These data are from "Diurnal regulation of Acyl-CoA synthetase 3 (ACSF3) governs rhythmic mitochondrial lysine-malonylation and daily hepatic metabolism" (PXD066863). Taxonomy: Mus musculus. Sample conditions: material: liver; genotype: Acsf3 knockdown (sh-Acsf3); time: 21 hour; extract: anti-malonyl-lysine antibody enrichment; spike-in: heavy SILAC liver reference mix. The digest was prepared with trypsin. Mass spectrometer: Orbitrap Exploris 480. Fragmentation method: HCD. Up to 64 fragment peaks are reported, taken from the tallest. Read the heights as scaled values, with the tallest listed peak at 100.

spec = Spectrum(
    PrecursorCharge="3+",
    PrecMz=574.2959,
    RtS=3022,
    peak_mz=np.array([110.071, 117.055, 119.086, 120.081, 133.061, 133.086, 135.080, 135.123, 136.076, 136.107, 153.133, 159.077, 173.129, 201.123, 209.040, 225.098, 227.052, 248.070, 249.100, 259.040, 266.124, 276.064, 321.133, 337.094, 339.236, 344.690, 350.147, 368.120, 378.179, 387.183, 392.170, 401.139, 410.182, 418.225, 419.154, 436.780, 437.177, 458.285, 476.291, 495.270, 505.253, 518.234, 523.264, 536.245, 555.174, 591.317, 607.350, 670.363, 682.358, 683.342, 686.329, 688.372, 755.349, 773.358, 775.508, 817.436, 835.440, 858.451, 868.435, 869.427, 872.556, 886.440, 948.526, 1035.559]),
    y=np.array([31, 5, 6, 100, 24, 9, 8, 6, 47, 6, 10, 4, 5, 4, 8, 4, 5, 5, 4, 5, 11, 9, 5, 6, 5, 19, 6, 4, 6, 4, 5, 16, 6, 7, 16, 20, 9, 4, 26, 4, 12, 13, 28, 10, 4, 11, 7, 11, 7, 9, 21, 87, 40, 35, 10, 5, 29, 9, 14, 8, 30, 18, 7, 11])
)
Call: HQGSLYSLFPDHSVK[+6.0201] 99%
Mods: a heavy SILAC label on K15
Theoretical neutral mass: 1719.8676 Da
Precursor mass error: -1.0 ppm
Intensity explained: 74%
Bonds covered: 11 of 14
From protein: Regucalcin (Rgn, Q64374)
Position in protein: 130-144
Stretches of unproven order: H1-Q2, G3-S4, S13-V14
Matched peaks:
153.13 → y(1)
339.24 → y(3)
476.29 → y(4)
591.32 → y(5)
688.37 → y(6)
344.69 → y(6) 2+
835.44 → y(7)
418.23 → y(7) 2+
948.53 → y(8)
1035.56 → y(9)
266.12 → b(2)
410.18 → b(4)
523.26 → b(5)
686.33 → b(6)
773.36 → b(7)
387.18 → b(7) 2+
886.44 → b(8)
135.12 → y(1)-H2O
136.11 → y(1)-NH3
458.29 → y(4)-H2O
670.36 → y(6)-H2O
817.44 → y(7)-H2O
249.10 → b(2)-NH3
392.17 → b(4)-H2O
505.25 → b(5)-H2O
755.35 → b(7)-H2O
378.18 → b(7)-H2O 2+
868.44 → b(8)-H2O
495.27 → a(5)
858.45 → a(8)
173.13 → SL-CO internal
201.12 → SL internal
225.10 → HS internal
350.15 → PDH internal
437.18 → PDHS internal
536.25 → PDHSV internal
110.07 → imm(H)
120.08 → imm(F)
136.08 → imm(Y)